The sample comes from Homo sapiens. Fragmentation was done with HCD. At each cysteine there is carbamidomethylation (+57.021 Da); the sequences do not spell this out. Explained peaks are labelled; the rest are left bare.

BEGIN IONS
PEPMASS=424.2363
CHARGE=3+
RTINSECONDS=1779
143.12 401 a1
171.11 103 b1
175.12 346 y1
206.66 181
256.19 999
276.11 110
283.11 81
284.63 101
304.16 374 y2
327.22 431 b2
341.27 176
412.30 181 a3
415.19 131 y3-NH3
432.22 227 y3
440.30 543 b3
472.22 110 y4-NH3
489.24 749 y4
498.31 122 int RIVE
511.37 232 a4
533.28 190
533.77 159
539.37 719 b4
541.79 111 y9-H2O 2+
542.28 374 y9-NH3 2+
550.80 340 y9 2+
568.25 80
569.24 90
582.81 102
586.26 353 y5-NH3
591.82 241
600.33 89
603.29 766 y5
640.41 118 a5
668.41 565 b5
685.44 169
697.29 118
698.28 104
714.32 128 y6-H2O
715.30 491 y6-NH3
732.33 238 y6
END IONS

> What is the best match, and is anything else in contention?
[+42.0106]-KRIVENGQER
Confidence: confident, 99%

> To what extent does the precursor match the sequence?
The theoretical m/z is 424.2336, which gives an error of +6.4 ppm.

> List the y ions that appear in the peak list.
y1, y2, y3, y4, y5, y6 and y9.